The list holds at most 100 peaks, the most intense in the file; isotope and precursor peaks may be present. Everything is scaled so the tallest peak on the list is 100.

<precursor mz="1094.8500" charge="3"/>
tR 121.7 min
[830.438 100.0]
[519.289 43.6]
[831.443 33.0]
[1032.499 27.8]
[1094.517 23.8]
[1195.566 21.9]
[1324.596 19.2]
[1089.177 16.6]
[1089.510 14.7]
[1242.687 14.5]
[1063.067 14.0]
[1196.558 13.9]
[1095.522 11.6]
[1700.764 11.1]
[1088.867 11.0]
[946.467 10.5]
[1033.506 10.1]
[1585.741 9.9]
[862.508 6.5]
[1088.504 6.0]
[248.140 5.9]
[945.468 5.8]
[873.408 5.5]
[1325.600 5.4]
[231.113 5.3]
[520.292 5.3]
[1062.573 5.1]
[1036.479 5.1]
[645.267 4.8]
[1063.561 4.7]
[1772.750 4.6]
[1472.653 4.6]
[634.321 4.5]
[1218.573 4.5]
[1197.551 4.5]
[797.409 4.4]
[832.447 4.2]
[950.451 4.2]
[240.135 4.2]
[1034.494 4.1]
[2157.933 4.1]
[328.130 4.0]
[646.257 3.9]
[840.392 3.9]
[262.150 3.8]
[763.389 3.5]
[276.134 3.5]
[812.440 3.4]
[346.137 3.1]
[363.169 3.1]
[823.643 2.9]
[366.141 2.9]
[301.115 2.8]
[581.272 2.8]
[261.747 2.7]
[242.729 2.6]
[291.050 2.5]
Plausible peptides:
1. QFSANDKVYTVEKADNFEYSDPVDGSISR selected as M+1 90%
PTMs: none
Elemental formula: C143H213N37O52
Calculated mass: 3280.5160 Da
Explained intensity: 69%
Order not shown by the fragments: Q1-F2, A4-E12, K13-A14, N16-F17, P22-V23, G25-I27, S28-R29
Assigned peaks:
262.150  y(2)
519.289  y(5)
634.321  y(6)
830.438  y(8)
945.468  y(9)
1032.499  y(10)
1195.566  y(11)
1324.596  y(12)
1585.741  y(14)
1700.764  y(15)
950.451  y(17)++
276.134  b(2)
363.169  b(3)
812.440  y(8)-H2O
346.137  b(3)-NH3
645.267  b(6)-H2O
646.257  b(6)-NH3
873.408  b(8)-NH3
1036.479  b(9)-NH3
840.392  b(15)-NH3++
248.140  a(2)
1088.504  precursor-H2O+++
1094.517  precursor+++
301.115  internal AND
520.292  y(5) iso1
831.443  y(8) iso1
832.447  y(8) iso2
946.467  y(9) iso1
1033.506  y(10) iso1
1325.600  y(12) iso1

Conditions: This one is from Homo sapiens. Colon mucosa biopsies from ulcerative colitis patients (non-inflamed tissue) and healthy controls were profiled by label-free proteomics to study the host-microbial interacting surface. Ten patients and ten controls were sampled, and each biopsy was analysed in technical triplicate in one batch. Recorded for this sample: material: colon mucosa biopsy (sigmoid); clinical group: ulcerative colitis (non-inflamed tissue); method: nanoLC C18, Q Exactive Plus, positive DDA, label-free. The proteins had been digested by trypsin. Spectra were acquired by HCD fragmentation.